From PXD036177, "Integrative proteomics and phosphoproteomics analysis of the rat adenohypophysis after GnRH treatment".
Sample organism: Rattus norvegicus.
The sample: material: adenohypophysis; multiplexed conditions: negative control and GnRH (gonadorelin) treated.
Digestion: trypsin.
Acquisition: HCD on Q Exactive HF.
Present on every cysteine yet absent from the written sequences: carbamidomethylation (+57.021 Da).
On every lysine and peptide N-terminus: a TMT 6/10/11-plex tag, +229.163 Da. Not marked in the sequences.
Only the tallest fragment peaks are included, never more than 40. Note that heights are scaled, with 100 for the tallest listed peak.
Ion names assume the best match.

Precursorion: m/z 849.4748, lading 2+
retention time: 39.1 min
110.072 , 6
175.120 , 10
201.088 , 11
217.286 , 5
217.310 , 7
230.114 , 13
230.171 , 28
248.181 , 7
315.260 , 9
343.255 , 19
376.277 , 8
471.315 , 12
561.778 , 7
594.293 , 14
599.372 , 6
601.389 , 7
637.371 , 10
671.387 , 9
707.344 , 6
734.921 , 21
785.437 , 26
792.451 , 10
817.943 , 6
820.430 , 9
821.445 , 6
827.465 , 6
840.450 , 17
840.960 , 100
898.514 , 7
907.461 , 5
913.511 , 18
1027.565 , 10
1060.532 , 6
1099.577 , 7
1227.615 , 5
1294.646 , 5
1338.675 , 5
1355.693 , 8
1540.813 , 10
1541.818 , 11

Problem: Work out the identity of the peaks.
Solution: 230.114: y2, 671.387: y6, 913.511: y8, 1099.577: y10, 1355.693: y12, 343.255: b1, 471.315: b2, 599.372: b3, 785.437: b5, 898.514: b6, 1027.565: b7, 734.921: b11 2+, 1338.675: y12-NH3, 315.260: a1, 840.960: precursor-NH3 2+, 201.088: int. EA, 230.171: tag ion

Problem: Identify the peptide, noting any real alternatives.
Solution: LQQADIEATLRPN
Estimated probability: 99%

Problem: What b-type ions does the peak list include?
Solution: b1, b2, b3, b5, b6, b7 and b11.

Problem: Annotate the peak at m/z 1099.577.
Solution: m/z 1099.577 is identified as y10, representing the last 10 residues (ADIEATLRPN), charge 1+.

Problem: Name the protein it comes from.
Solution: PNMA family member 8B (Pnma8b, D3ZQN3), residues 30 to 42.

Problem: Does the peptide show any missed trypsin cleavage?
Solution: The peptide contains none.